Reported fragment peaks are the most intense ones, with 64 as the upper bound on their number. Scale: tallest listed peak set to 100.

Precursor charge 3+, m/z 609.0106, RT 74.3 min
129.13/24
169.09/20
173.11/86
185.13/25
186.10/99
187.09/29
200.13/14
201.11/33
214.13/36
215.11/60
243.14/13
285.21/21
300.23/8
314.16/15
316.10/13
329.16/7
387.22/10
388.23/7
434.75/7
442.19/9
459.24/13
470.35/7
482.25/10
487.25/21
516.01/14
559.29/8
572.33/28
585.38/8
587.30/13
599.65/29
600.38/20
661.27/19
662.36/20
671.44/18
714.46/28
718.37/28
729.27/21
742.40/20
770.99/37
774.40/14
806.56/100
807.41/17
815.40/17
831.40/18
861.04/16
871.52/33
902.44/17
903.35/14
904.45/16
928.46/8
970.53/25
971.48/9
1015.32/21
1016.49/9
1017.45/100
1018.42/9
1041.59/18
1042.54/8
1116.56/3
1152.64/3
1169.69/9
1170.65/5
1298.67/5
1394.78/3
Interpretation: NVALEEQAVEAVLAK(+42.01)AK, very low
Measured neutral mass: 1824.010 Da
Peak labels:
y4 459.24
y5 572.33
y6 671.44
y7 742.40
y8 871.52
y9 970.53
y10 1041.59
y11 1169.69
y11(2+) 585.38
y12 1298.67
y13(2+) 714.46
y14(2+) 770.99
y15(2+) 806.56
b2 214.13
b3 285.21
b6(2+) 329.16
y1-H2O 129.13
y2-H2O 200.13
y2-NH3 201.11
y4-NH3 442.19
y11-NH3 1152.64
a2 186.10
b16-NH3(2+) or b16-H2O(2+) 831.40
y9 M+1 971.48
y10 M+1 1042.54
y11 M+1 1170.65

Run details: The digest was prepared with trypsin. Fragmentation by HCD; spectra measured on Orbitrap Fusion. MS2 resolution: low (0.5 m/z tolerance).